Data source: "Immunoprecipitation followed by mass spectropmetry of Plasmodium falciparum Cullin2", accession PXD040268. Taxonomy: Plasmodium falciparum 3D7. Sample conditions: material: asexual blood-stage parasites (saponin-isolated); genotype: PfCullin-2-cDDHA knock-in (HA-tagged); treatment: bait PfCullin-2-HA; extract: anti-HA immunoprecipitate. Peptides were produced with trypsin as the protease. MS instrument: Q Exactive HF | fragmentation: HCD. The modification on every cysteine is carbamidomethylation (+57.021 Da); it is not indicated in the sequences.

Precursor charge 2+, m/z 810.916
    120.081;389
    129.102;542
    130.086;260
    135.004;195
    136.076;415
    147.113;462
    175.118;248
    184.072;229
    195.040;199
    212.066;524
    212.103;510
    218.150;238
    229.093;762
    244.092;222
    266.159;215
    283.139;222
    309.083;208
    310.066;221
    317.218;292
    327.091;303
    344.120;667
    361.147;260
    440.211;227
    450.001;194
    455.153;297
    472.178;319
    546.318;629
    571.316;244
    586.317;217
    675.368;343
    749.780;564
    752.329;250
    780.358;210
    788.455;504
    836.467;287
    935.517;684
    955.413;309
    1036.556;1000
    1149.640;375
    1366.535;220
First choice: NNDQLTFLETQVAK (very strong)
Mods: none | Molecular formula: C70H113N19O25 | Backbone bonds with an ion: 11 of 13 | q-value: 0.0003 | Protein: High molecular weight rhoptry protein 2 (RhopH2, C0H571)
Fragment matches:
    120.081;389 [imm F]
    129.102;542 [y1-H2O]
    130.086;260 [y1-NH3]
    135.004;195 [?]
    136.076;415 [?]
    147.113;462 [y1]
    175.118;248 [?]
    184.072;229 [?]
    195.040;199 [?]
    212.066;524 [b2-NH3]
    212.103;510 [?]
    218.150;238 [y2]
    229.093;762 [b2]
    244.092;222 [int(DQ)]
    266.159;215 [?]
    283.139;222 [?]
    309.083;208 [?]
    310.066;221 [?]
    317.218;292 [y3]
    327.091;303 [b3-NH3]
    344.120;667 [b3]
    361.147;260 [?]
    440.211;227 [?]
    450.001;194 [?]
    455.153;297 [b4-NH3]
    472.178;319 [b4]
    546.318;629 [y5]
    571.316;244 [?]
    586.317;217 [?]
    675.368;343 [y6]
    749.780;564 [?]
    752.329;250 [?]
    780.358;210 [?]
    788.455;504 [y7]
    836.467;287 [?]
    935.517;684 [y8]
    955.413;309 [?]
    1036.556;1000 [y9]
    1149.640;375 [y10]
    1366.535;220 [?]